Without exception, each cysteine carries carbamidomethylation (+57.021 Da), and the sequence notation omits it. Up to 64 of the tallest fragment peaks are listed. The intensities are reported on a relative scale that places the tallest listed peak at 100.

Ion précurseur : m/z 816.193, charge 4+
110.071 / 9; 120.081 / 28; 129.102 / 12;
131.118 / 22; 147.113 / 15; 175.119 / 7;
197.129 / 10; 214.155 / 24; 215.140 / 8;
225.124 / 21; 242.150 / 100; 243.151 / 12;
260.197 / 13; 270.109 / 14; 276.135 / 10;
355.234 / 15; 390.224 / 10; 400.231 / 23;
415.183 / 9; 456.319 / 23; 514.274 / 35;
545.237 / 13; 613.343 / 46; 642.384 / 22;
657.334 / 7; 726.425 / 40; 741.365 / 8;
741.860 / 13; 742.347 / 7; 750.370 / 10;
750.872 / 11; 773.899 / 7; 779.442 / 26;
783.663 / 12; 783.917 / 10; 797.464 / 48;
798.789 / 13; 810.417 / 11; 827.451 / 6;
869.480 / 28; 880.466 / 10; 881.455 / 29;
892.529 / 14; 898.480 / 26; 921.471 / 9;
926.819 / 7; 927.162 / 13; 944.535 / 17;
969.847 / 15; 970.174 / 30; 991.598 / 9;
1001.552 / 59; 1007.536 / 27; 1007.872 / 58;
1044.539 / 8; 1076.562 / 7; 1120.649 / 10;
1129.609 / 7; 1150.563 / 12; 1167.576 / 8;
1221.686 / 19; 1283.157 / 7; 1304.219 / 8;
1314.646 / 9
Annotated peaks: 147.113 y1 +K; 260.197 y2 +I; 456.319 y4 +PV; 642.384 y6 +GE; 779.442 y7 +H; 390.224 y7++; 892.529 y8 +I; 991.598 y9 +V; 1120.649 y10 +E; 1221.686 y11 +T; 798.789 y21+++; 869.480 y23+++ +PD; 926.819 y25+++ +GD; 969.847 y26+++ +E; 1007.536 y27+++ +I; 242.150 b2 +IQ; 355.234 b3 +I; 129.102 y1-H2O; 225.124 b2-NH3; 214.155 a2; 270.109 GDP internal; 415.183 IEGD internal; 110.071 H immonium; 120.081 F immonium; 970.174 y26+++ 13C; 1007.872 y27+++ 13C
Peptide matches: {"IQIEGDPDFRLIKEGETVTEVIHGEPVIK": "almost certain"}
Molecular formula: C146H237N37O47; Explained intensity: 48%; Protein: Periostin (Postn, Q62009); Protein's organism: Mus musculus; Observed mass: 3260.743 Da

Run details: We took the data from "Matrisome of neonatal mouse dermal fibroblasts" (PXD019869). The biological source of the sample is Mus musculus. Recorded for this sample: material: extracellular matrix deposited by neonatal dermal fibroblasts; genotype: Spag17 heterozygous; extract: decellularized matrix, urea solubilized, deglycosylated, Lys-C/trypsin digest. Protein digestion was performed with trypsin. The instrument was LTQ Orbitrap Velos.